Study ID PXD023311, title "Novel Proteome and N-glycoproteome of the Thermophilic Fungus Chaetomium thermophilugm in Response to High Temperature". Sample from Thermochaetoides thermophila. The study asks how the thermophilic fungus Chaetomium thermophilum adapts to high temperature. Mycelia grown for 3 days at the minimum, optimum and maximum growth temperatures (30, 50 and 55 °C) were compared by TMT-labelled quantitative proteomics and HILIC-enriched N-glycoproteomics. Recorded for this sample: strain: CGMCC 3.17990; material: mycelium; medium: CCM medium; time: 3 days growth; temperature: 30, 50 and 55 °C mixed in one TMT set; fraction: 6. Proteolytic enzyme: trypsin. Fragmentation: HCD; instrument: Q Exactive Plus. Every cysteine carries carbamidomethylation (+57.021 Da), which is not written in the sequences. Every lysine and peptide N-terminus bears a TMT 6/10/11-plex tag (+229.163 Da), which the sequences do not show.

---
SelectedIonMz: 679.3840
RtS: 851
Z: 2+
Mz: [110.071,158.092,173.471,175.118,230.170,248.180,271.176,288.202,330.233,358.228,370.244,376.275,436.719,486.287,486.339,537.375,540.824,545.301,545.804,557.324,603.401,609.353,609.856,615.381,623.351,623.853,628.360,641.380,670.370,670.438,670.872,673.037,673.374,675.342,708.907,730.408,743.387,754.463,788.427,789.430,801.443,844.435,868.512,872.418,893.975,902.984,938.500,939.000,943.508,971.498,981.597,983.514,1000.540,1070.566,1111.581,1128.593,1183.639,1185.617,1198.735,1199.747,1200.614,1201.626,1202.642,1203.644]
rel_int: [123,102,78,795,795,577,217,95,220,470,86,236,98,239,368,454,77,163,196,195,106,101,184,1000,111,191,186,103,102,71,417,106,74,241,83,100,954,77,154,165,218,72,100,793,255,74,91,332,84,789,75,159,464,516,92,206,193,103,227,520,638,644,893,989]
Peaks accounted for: 158.092: y1-NH3; 175.118: y1; 230.170: cleaved tag; 271.176: y2-NH3; 288.202: y2; 330.233: a1; 358.228: b1; 370.244: y3-NH3; 486.287: b2; 486.339: y4; 557.324: b3; 615.381: y5; 628.360: b4; 670.872: parent-NH3^2; 730.408: y6; 743.387: b5; 801.443: y7; 943.508: a7; 971.498: b7; 983.514: y9-NH3; 1000.540: y9; 1070.566: b8; 1183.639: b9
Best hit: QQAADEVVIR - 0.99
Mods: only the fixed ones
Formula: C55[13C]4H101N16[15N]O19
Calculated monoisotopic mass: 1356.7564 Da
Mass error: -2.2 ppm
Source protein: Putative SCP160 protein (CTHT_0044100, G0S906)
Organism: Chaetomium thermophilum
Neutral mass: 1356.753 Da
Order taken from the database: none